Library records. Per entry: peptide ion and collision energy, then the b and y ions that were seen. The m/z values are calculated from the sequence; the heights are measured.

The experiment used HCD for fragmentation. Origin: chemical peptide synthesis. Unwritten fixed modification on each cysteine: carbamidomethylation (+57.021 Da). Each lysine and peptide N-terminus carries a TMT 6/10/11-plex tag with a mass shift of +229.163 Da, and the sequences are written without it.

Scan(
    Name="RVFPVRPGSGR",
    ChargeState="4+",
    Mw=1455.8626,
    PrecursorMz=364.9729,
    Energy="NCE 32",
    mzs=np.array([175.119, 193.639, 232.140, 237.127, 243.174, 275.828, 315.178, 316.708, 319.172, 328.882, 364.712, 376.194, 386.271, 413.238, 414.768, 428.258, 473.247, 486.772, 536.307, 729.461, 828.529]),
    intensities=np.array([100, 190, 50, 140, 50, 30, 30, 460, 110, 80, 120, 340, 30, 999, 190, 60, 889, 190, 150, 20, 20]),
    assignment=["y1", "b1++", "y2", "y5++", "b2++", "y8+++", "y6++", "b3++", "y3", "b6+++", "y7++", "y4", "b1", "y8++", "b5++", "b10+++", "y5", "y9++", "y10++", "b4", "b5"]
)

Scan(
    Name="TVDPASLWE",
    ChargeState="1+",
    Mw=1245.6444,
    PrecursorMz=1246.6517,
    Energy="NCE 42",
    mzs=np.array([331.218, 334.140, 430.286, 545.313, 642.366, 713.403, 800.435]),
    intensities=np.array([509, 20, 200, 999, 70, 110, 80]),
    assignment=["b1", "y2", "b2", "b3", "b4", "b5", "b6"]
)

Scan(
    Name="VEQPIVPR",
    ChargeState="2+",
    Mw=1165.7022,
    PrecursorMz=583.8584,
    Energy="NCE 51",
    mzs=np.array([175.119, 272.172, 329.239, 371.240, 458.281, 581.377, 586.340, 683.393, 709.436, 796.477, 838.478]),
    intensities=np.array([280, 320, 300, 50, 709, 130, 999, 110, 80, 60, 40]),
    assignment=["y1", "y2", "b1", "y3", "b2", "y5", "b3", "b4", "y6", "b5", "y7"]
)

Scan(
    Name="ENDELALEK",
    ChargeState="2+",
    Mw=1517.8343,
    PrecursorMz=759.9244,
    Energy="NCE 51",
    mzs=np.array([359.213, 376.276, 473.256, 505.318, 588.283, 618.402, 689.440, 717.325, 830.409, 901.446]),
    intensities=np.array([310, 140, 170, 70, 999, 30, 20, 460, 100, 30]),
    assignment=["b1", "y1", "b2", "y2", "b3", "y3", "y4", "b4", "b5", "b6"]
)